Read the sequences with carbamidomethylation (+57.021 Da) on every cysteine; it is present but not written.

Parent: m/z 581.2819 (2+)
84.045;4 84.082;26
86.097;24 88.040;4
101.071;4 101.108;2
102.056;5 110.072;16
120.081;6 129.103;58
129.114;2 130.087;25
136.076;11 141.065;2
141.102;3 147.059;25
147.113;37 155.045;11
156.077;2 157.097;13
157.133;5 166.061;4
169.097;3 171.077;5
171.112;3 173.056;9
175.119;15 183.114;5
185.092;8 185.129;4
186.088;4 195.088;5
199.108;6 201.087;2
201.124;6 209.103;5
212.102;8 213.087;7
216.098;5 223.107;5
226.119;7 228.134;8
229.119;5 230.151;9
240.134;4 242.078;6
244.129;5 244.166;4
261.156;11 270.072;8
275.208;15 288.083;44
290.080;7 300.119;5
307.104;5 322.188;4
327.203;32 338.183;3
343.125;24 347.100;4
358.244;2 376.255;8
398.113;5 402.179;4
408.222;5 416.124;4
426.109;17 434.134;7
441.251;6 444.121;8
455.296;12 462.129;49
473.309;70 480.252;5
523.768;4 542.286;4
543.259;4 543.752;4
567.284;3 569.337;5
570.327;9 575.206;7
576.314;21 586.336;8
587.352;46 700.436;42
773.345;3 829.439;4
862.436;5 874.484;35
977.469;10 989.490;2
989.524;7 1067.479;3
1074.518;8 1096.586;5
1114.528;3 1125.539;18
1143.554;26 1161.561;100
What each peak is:
immonium Q-NH3: 84.045
immonium K-NH3: 84.082
immonium D: 88.040
immonium Q: 101.071
immonium K: 101.108
immonium F: 120.081
y1-H2O: 129.103
y1-NH3: 130.087
y1: 147.113
a2: 157.097
b2: 185.092
y2-NH3: 244.129
y2: 261.156
b3: 300.119
y3: 408.222
y5: 576.314
y8: 862.436
y9: 977.469
y10: 1074.518
Assignment: SPDGTQPAFNK, 90%
Molecular formula: C50H76N14O18; Precursor error: +2.6 ppm; Species: Sordaria macrospora; Residues whose order the peaks leave open: G4-Q6, P7-A8

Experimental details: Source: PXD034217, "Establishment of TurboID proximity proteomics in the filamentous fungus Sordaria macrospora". The biological source of the sample is Sordaria macrospora. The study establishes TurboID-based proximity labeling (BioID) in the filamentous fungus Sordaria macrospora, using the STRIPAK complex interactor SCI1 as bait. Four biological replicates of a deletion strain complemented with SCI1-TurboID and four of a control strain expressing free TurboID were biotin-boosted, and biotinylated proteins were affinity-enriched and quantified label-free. Conditions of this sample: material: mycelium; medium: Sordaria Westergaard's medium with 50 nM biotin and 40 mg/L arginine; time: 4 days growth; treatment: biotin boost 10 µM, 30 min; extract: biotin affinity purification (Strep-Tactin). The proteins underwent trypsin digestion. MS instrument: Q Exactive HF. Peaks come from MaxQuant's processed lists, in which most multiply charged fragments are given as 1+.